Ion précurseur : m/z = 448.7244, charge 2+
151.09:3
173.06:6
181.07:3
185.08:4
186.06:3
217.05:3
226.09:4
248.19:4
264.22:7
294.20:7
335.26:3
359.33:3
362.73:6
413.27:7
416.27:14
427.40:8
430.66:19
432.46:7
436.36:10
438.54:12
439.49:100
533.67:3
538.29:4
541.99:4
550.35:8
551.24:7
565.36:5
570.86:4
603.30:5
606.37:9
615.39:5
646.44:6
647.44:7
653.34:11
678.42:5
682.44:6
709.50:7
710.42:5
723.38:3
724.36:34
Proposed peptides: {"ATADEDLR(+6.02)": "99%"}
Chemical formula: C29[13C]6H59N11O16; Calculated monoisotopic mass: 895.4343 Da; Precursor error: -0.0 ppm; Observed mass: 895.434 Da; Residues the ladder does not order: A1-T2, E5-D6
Fragment ions:
151.09:3 <none>
173.06:6 <b2>
181.07:3 <y1>
185.08:4 <none>
186.06:3 <none>
217.05:3 <none>
226.09:4 <b3-H2O>
248.19:4 <none>
264.22:7 <none>
294.20:7 <y2>
335.26:3 <none>
359.33:3 <b4>
362.73:6 <none>
413.27:7 <none>
416.27:14 <none>
427.40:8 <none>
430.66:19 <none>
432.46:7 <none>
436.36:10 <none>
438.54:12 <none>
439.49:100 <parent-H2O 2+>
533.67:3 <none>
538.29:4 <y4>
541.99:4 <none>
550.35:8 <none>
551.24:7 <none>
565.36:5 <none>
570.86:4 <none>
603.30:5 <b6>
606.37:9 <none>
615.39:5 <none>
646.44:6 <none>
647.44:7 <none>
653.34:11 <y5>
678.42:5 <none>
682.44:6 <none>
709.50:7 <none>
710.42:5 <none>
723.38:3 <none>
724.36:34 <y6>

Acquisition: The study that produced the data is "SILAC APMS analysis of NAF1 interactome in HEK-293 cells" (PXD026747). The specimen is from Homo sapiens. Recorded for this sample: strain: Flp-In T-REx 293; material: cells; time: 3 h induction. The enzyme used for digestion was trypsin. Data were collected on LTQ Orbitrap Elite. Low-resolution MS/MS; allow 0.5 m/z on fragment masses.